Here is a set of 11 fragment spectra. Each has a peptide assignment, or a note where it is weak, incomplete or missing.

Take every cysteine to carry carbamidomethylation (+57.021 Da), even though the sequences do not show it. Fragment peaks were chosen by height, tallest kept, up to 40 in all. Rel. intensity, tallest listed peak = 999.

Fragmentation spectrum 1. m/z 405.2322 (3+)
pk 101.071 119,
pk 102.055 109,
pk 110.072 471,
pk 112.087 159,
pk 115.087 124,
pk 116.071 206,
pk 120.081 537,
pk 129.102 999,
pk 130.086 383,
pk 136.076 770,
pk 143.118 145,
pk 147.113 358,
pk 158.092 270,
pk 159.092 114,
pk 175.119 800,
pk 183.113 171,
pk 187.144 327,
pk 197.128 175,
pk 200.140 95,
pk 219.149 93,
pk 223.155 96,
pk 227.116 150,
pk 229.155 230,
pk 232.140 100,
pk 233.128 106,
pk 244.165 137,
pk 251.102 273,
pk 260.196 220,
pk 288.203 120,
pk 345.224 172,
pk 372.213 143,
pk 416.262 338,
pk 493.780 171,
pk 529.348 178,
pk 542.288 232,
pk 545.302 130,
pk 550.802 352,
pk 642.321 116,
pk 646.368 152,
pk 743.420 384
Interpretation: LNSRPPGFGLR (prob. 0.99)
Explained intensity: 35% | Species: Neurospora crassa | Precursor neutral mass: 1212.675 Da
Marked peaks: 112.087 = imm(R-NH3), 120.081 = imm(F), 158.092 = y1-NH3, 175.119 = y1, 200.140 = a2, 288.203 = y2, 345.224 = y3, 372.213 = y7²⁺, 493.780 = y9²⁺, 542.288 = y10-NH3²⁺, 550.802 = y10²⁺, 646.368 = y6, 743.420 = y7

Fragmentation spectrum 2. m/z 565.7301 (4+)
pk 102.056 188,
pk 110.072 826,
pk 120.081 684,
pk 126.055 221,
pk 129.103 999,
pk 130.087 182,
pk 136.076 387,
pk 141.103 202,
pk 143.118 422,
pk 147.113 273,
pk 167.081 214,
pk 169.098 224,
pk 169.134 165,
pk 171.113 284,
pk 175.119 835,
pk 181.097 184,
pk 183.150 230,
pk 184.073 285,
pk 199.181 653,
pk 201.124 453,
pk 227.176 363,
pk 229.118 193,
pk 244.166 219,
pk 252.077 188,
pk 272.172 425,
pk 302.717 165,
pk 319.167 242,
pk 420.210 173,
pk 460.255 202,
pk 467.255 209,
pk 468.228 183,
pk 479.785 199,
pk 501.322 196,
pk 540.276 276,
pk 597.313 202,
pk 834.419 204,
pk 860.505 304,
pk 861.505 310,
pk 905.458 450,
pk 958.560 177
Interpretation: LDS(ph)PADDGNSEVDHMHGVER (prob. 0.40); or LDSPADDGNS(ph)EVDHMHGVER (prob. 0.15); or something unlisted (prob. 0.45)
The doubt is over which residue is modified.
Precursor neutral mass: 2258.891 Da
Marked peaks (best match): 102.056 = imm(E), 110.072 = imm(H), 175.119 = y1, 201.124 = a2, 229.118 = b2, 460.255 = y4, 597.313 = y5

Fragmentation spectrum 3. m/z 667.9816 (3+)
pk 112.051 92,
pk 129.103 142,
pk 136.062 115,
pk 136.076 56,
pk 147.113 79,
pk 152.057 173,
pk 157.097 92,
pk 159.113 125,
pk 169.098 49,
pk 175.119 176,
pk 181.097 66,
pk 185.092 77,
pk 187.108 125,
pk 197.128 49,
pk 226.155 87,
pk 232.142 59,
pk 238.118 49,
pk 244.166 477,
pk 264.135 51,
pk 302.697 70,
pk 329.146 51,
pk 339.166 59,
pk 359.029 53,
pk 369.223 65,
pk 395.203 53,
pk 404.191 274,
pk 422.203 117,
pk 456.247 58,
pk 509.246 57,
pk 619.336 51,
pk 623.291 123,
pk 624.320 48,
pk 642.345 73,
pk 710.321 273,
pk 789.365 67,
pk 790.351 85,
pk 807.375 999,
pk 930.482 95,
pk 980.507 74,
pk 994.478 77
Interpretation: VSSTALT(ph)PTASVPSNNYGR (prob. 0.65); or VSS(ph)TALTPTASVPSNNYGR (prob. 0.10); or VSSTALTPT(ph)ASVPSNNYGR (prob. 0.10); or VSSTALTPTAS(ph)VPSNNYGR (prob. 0.05)
The doubt is over which residue is modified.
Species: Neurospora crassa | Precursor neutral mass: 2000.923 Da
Marked peaks (best match): 136.076 = imm(Y), 157.097 = int PS-CO, 159.113 = a2, 169.098 = b2-H2O, 175.119 = y1, 185.092 = int PS, 187.108 = b2, 197.128 = int VP, 232.142 = y2, 395.203 = y3, 404.191 = y7²⁺, 456.247 = int PTASV, 509.246 = y4, 623.291 = y5, 642.345 = b7-H3PO4, 710.321 = y6, 789.365 = y7-H2O, 790.351 = y7-NH3, 807.375 = y7

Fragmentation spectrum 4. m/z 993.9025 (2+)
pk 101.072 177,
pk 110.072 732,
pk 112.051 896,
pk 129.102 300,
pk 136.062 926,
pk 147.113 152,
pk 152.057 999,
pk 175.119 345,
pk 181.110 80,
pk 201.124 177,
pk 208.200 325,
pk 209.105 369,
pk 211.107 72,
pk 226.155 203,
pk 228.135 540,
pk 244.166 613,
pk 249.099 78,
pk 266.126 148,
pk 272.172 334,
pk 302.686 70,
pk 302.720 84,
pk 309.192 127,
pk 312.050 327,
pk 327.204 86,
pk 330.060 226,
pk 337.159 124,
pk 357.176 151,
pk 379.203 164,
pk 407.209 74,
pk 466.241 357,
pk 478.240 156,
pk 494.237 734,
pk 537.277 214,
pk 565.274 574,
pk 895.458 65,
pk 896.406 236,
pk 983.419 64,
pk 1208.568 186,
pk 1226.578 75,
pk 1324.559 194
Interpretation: DIQHAPGSNPS(ph)SGFST(ph)PK (prob. 0.25); or DIQHAPGS(ph)NPSSGFST(ph)PK (prob. 0.15); or DIQHAPGSNPSSGFS(ph)T(ph)PK (prob. 0.15); or DIQHAPGSNPSS(ph)GFST(ph)PK (prob. 0.15); or something unlisted (prob. 0.30)
The doubt is over which residue is modified.
Precursor neutral mass: 1985.790 Da
Marked peaks (best match): 101.072 = imm(Q), 110.072 = imm(H), 129.102 = y1-H2O, 147.113 = y1, 201.124 = a2, 211.107 = b2-H2O, 226.155 = y2-H2O, 244.166 = y2, 327.204 = y3-H3PO4, 357.176 = b3, 466.241 = a4, 494.237 = b4, 537.277 = a5, 565.274 = b5, 1324.559 = y13-H3PO4

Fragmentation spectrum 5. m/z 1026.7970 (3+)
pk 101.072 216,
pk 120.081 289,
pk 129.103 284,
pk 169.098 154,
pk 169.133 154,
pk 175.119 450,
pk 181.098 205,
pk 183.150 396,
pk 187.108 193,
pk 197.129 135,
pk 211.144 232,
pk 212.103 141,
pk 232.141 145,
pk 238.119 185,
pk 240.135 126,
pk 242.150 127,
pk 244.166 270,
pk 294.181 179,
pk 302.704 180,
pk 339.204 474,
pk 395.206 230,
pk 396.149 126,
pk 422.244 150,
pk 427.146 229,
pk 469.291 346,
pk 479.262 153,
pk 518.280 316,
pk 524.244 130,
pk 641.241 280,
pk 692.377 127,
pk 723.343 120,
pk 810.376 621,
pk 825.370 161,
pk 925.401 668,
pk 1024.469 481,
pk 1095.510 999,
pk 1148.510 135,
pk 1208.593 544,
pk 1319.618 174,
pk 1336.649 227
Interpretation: QNS(ph)TATKEPSVAGT(ph)PLQIAVDSAQEYGR (prob. 0.25); or QNST(ph)ATKEPSVAGT(ph)PLQIAVDSAQEYGR (prob. 0.15); or QNSTATKEPS(ph)VAGT(ph)PLQIAVDSAQEYGR (prob. 0.10); or QNSTAT(ph)KEPSVAGT(ph)PLQIAVDSAQEYGR (prob. 0.10); or something unlisted (prob. 0.40)
The doubt is over which residue is modified.
Precursor neutral mass: 3077.369 Da
Marked peaks (best match): 101.072 = a1, 169.098 = int SV-H2O, 175.119 = y1, 183.150 = int PL-CO, 187.108 = int SV, 211.144 = int PL, 232.141 = y2, 242.150 = int LQ, 339.204 = int PLQ, 395.206 = y3, 524.244 = y4, 723.343 = y6, 810.376 = y7, 925.401 = y8, 1024.469 = y9, 1095.510 = y10, 1208.593 = y11, 1319.618 = y12-NH3, 1336.649 = y12

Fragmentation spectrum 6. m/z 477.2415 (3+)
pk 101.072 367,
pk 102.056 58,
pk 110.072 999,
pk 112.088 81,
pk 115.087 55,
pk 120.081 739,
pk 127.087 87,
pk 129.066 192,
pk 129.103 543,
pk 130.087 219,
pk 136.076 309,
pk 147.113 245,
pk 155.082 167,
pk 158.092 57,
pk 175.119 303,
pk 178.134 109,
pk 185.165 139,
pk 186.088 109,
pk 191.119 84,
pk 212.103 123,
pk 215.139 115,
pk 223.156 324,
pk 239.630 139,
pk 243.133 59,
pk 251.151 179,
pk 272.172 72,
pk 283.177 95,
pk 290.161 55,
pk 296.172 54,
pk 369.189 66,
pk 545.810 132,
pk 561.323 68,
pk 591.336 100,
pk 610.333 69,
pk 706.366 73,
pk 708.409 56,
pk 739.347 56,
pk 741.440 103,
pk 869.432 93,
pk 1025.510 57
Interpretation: GAGAFADEHTINVK (prob. 0.60); or something unlisted (prob. 0.40)
Precursor neutral mass: 1428.703 Da
Marked peaks: 101.072 = a2, 102.056 = imm(E), 110.072 = imm(H), 120.081 = imm(F), 129.066 = b2, 129.103 = y1-H2O, 130.087 = y1-NH3, 147.113 = y1, 158.092 = a3, 186.088 = b3, 215.139 = int TI

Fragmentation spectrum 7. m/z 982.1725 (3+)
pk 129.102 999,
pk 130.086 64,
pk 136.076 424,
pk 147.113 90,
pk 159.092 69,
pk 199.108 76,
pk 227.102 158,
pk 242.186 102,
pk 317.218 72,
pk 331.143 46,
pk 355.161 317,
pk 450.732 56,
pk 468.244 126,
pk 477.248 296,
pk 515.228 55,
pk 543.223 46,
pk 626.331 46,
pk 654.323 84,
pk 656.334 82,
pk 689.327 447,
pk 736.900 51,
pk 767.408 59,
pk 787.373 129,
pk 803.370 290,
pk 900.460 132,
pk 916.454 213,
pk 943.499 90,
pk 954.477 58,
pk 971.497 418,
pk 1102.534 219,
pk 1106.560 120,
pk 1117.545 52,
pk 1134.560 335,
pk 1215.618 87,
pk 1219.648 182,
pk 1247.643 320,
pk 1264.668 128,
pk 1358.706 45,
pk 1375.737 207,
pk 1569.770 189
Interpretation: QRIEEMLAYLKPEQLWINPDCGLK (prob. 0.99)
Explained intensity: 96% | Species: Neurospora crassa | Precursor neutral mass: 2943.496 Da
Marked peaks: 129.102 = y1-H2O, 130.086 = y1-NH3, 136.076 = imm(Y), 147.113 = y1, 159.092 = imm(W), 199.108 = int PE-CO, 227.102 = int PE, 242.186 = y2-H2O, 317.218 = y3, 331.143 = int CGL, 355.161 = int PEQ, 450.732 = b7²⁺, 468.244 = int PEQL, 477.248 = y4, 543.223 = int PDCGL, 654.323 = int PEQLW, 656.334 = b5, 689.327 = y6, 736.900 = b12²⁺, 767.408 = int PEQLWI, 787.373 = b6, 803.370 = y7, 900.460 = b7, 916.454 = y8, 943.499 = a8, 954.477 = b8-NH3, 971.497 = b8, 1102.534 = y9, 1106.560 = a9, 1134.560 = b9, 1215.618 = y10, 1219.648 = a10, 1247.643 = b10, 1358.706 = b11-NH3, 1375.737 = b11, 1569.770 = y13

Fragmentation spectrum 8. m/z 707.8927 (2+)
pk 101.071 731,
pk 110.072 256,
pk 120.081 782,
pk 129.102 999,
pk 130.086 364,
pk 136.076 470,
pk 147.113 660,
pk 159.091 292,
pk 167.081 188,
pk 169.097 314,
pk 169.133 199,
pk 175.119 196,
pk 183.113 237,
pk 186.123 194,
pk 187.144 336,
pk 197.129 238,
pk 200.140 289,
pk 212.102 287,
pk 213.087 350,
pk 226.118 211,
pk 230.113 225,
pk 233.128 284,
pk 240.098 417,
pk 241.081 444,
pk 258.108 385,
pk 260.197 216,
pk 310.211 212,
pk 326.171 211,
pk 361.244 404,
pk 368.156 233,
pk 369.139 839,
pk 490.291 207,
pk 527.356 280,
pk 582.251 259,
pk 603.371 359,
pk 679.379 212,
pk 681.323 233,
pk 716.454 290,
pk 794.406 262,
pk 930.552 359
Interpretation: QEQVDVILETLK (prob. 0.99)
Explained intensity: 57% | Species: Neurospora crassa | Precursor neutral mass: 1413.771 Da
Marked peaks: 101.071 = a1, 129.102 = y1-H2O, 130.086 = y1-NH3, 147.113 = y1, 230.113 = a2, 240.098 = b2-H2O, 241.081 = b2-NH3, 258.108 = b2, 260.197 = y2, 361.244 = y3, 368.156 = b3-H2O, 369.139 = b3-NH3, 490.291 = y4, 582.251 = b5-H2O, 603.371 = y5, 681.323 = b6-H2O, 716.454 = y6, 794.406 = b7-H2O, 930.552 = y8

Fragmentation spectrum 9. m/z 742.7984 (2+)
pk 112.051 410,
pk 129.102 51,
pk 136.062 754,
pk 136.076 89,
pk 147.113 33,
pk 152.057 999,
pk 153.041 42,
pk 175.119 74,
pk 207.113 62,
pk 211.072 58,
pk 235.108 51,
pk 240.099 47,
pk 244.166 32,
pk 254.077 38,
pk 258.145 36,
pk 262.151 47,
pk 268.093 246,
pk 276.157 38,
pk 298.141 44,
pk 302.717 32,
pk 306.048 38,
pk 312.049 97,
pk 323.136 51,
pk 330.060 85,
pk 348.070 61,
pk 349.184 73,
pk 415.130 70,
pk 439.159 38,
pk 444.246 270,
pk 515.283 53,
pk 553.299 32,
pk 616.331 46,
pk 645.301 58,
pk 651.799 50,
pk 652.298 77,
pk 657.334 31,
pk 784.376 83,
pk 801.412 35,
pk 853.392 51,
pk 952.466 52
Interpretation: GGSS(ph)DAENATAPAEK (prob. 0.70); or GGS(ph)SDAENATAPAEK (prob. 0.20)
The doubt is over which residue is modified.
Species: Neurospora crassa | Precursor neutral mass: 1483.582 Da
Marked peaks (best match): 129.102 = y1-H2O, 147.113 = y1, 258.145 = y2-H2O, 276.157 = y2, 444.246 = y4, 515.283 = y5, 616.331 = y6, 801.412 = y8

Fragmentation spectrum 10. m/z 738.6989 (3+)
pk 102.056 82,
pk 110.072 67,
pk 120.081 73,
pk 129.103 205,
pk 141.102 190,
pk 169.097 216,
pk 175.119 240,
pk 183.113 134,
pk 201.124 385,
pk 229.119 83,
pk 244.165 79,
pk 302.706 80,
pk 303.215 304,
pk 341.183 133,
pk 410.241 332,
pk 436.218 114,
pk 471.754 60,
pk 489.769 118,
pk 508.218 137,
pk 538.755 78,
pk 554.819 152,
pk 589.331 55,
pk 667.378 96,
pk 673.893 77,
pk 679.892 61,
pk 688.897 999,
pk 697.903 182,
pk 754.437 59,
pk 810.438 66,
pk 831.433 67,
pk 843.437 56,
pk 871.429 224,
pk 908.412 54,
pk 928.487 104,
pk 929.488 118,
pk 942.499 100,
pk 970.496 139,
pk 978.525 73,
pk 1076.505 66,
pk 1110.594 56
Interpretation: KRAEEQEVPAPASEAIPS(ph)PK (prob. 0.90)
Explained intensity: 33% | Species: Neurospora crassa | Precursor neutral mass: 2213.075 Da
Marked peaks: 102.056 = imm(E), 129.103 = y1-H2O, 244.165 = y2, 410.241 = y4-H3PO4, 436.218 = b7²⁺, 489.769 = y10-H3PO4²⁺, 508.218 = y4, 538.755 = y10²⁺, 810.438 = y8-H3PO4, 843.437 = a7, 871.429 = b7, 908.412 = y8, 942.499 = a8, 970.496 = b8, 978.525 = y10-H3PO4, 1076.505 = y10

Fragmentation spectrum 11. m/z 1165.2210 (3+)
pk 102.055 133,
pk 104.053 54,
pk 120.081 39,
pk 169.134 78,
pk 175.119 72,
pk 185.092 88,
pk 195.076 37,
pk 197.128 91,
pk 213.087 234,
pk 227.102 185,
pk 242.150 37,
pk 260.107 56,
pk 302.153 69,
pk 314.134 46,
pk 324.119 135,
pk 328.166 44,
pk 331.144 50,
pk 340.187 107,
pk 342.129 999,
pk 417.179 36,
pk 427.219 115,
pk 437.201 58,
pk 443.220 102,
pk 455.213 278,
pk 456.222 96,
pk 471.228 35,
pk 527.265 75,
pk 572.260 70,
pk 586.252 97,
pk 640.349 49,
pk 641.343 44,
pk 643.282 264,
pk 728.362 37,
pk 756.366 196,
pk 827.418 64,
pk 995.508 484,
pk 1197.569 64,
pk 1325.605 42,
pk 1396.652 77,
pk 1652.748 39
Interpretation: DPEIMGIMSDPVMQAILQQAQSDPAALAEHMR (prob. 0.90)
Explained intensity: 96% | Species: Neurospora crassa | Precursor neutral mass: 3492.641 Da
Marked peaks: 102.055 = imm(E), 104.053 = imm(M), 169.134 = int PV-CO, 175.119 = y1, 185.092 = a2, 195.076 = b2-H2O, 197.128 = int PV, 213.087 = b2, 227.102 = int PE, 242.150 = int LQ, 260.107 = int MQ, 302.153 = int IMG, 314.134 = a3, 324.119 = b3-H2O, 328.166 = int PVM, 331.144 = int MQA, 340.187 = int PEI, 342.129 = b3, 427.219 = a4, 437.201 = b4-H2O, 443.220 = y3, 455.213 = b4, 456.222 = int QQAQ, 471.228 = int PEIM, 527.265 = int PVMQA, 572.260 = y4, 586.252 = b5, 640.349 = int PVMQAI, 643.282 = b6, 728.362 = a7, 756.366 = b7, 827.418 = y7, 995.508 = y9, 1197.569 = y11, 1396.652 = y13

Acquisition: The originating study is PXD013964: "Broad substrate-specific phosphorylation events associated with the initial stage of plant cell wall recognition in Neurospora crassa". Sample origin: Neurospora crassa. Mycelia lysed, reduced, alkylated, trypsin digested, C18 desalted; 200 µg peptides enriched for phosphopeptides by Fe3+-NTA IMAC; label-free LC-MS/MS on Q Exactive (HF) for global and phospho-proteome. Protease used: trypsin.